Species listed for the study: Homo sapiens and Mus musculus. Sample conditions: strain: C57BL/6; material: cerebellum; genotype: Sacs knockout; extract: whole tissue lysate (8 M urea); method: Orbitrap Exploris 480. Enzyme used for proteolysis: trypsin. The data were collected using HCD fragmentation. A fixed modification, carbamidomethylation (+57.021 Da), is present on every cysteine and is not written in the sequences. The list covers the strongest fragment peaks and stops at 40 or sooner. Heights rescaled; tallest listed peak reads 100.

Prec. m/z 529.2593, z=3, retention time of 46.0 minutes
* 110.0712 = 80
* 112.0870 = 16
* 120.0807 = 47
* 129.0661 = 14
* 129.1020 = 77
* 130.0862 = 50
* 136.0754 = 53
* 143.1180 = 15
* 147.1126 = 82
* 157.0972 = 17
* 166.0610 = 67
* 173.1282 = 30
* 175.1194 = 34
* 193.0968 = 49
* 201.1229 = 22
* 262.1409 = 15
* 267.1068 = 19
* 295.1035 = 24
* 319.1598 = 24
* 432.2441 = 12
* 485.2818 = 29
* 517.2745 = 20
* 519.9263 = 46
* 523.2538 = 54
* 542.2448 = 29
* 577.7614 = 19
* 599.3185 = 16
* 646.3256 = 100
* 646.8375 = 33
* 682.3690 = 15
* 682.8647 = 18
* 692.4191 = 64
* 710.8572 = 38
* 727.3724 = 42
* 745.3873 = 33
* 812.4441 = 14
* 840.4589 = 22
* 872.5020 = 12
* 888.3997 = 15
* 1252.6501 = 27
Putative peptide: [Formyl]-HEGFERDLAALGDK, 85%
Share of listed intensity explained: 54% | Bonds covered: 7 of 13 | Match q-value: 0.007 | Precursor neutral mass: 1584.756 Da
Assigned peaks: 110.0712: imm(H); 112.0870: imm(R-NH3); 120.0807: imm(F); 129.1020: y1-H2O; 130.0862: y1-NH3; 147.1126: y1; 166.0610: b1; 262.1409: y2; 267.1068: a2; 295.1035: b2; 319.1598: y3; 432.2441: y4; 523.2538: p-H2O 3+; 542.2448: b9 2+; 577.7614: b10 2+; 646.3256: y12 2+; 710.8572: y13 2+